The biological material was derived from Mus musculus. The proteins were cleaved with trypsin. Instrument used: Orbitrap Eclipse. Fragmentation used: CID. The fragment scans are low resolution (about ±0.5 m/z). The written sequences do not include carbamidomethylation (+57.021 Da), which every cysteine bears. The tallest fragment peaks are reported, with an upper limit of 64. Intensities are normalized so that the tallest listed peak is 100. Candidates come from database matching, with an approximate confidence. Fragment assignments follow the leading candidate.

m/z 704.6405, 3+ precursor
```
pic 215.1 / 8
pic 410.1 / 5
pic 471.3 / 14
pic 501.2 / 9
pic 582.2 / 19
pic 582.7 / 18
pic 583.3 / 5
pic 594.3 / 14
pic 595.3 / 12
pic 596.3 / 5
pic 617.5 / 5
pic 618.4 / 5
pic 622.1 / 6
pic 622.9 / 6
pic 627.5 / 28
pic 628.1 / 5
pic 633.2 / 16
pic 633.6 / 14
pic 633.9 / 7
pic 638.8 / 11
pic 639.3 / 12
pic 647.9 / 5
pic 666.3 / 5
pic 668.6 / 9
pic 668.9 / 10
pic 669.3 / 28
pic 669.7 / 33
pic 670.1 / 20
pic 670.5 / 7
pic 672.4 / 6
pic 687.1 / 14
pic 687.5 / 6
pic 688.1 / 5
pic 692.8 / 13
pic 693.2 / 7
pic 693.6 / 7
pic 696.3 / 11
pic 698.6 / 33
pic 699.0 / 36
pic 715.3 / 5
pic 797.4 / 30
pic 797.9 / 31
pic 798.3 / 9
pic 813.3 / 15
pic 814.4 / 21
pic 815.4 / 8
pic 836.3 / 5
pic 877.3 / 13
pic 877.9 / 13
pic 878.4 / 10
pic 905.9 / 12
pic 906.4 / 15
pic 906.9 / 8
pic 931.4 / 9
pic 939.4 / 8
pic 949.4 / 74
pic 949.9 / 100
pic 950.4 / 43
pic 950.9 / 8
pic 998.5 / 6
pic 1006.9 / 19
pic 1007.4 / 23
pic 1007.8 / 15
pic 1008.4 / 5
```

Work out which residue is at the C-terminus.
Histidine, symbol H.

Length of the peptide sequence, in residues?
Its length is 17 residues.

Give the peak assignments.
949.9 [y15²⁺]; 797.9 [y12²⁺]; 1007.4 [y16²⁺]; 582.2 [y9²⁺]; 906.4 [y14²⁺]; 633.6 [y15³⁺]; 877.3 [y13²⁺ or b14-H2O²⁺]; 638.8 [y10²⁺]; 501.2 [b5-H2O or y8²⁺]; 931.4 [b8-H2O]; 215.1 [b2]; 836.3 [b7]; 715.3 [y6]

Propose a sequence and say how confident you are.
VDSGCWMLYERPNYQGH, probability 99%

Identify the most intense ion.
The m/z 949.9 peak is y15²⁺, meaning the last 15 residues (SGCWMLYERPNYQGH), charge 2+.